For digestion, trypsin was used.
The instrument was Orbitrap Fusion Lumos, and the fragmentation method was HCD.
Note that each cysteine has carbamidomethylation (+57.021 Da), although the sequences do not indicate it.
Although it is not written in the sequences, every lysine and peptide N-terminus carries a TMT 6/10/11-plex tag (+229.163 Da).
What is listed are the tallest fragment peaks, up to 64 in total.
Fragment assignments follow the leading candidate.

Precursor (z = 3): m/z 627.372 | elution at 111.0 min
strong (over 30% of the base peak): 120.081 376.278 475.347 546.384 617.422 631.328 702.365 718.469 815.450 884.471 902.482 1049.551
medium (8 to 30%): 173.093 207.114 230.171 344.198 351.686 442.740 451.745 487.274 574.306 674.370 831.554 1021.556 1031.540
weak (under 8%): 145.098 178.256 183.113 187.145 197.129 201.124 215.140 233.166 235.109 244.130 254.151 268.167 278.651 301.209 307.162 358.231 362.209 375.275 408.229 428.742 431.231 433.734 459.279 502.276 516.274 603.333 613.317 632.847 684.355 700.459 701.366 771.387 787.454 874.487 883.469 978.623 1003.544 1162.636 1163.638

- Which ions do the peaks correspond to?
  376.278 -> y1 | 475.347 -> y2 | 546.384 -> y3 | 617.422 -> y4 | 718.469 -> y5 | 831.554 -> y6 | 978.623 -> y7 | 301.209 -> b1 | 358.231 -> b2 | 487.274 -> b3 | 574.306 -> b4 | 631.328 -> b5 | 702.365 -> b6 | 815.450 -> b7 | 902.482 -> b8 | 1049.551 -> b9 | 1162.636 -> b10 | 700.459 -> y5-H2O | 613.317 -> b5-H2O | 684.355 -> b6-H2O | 884.471 -> b8-H2O | 1031.540 -> b9-H2O | 459.279 -> a3 | 603.333 -> a5 | 674.370 -> a6 | 787.454 -> a7 | 874.487 -> a8 | 1021.556 -> a9 | 145.098 -> internal-TA-CO | 173.093 -> internal-TA | 183.113 -> internal-LS-H2O | 187.145 -> internal-IT-CO | 197.129 -> internal-IT-H2O | 201.124 -> internal-LS | 207.114 -> internal-SF-CO | 215.140 -> internal-IT | 235.109 -> internal-SF | 244.130 -> internal-TAA | 344.198 -> internal-FIT-H2O | 362.209 -> internal-FIT | 120.081 -> immonium F | 230.171 -> tag ion | 1163.638 -> b10 13C

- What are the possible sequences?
  AGESGALSFITAAVK (confidence 99%)

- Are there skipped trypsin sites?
  No site was missed.

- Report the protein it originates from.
  Citrate transporter (Dhaf_1314, B8G252), residues 339 to 353.

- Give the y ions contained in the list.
  y1, y2, y3, y4, y5, y6 and y7.

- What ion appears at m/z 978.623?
  It is y7 at m/z 978.623: the last 7 residues (FITAAVK), charge 1+.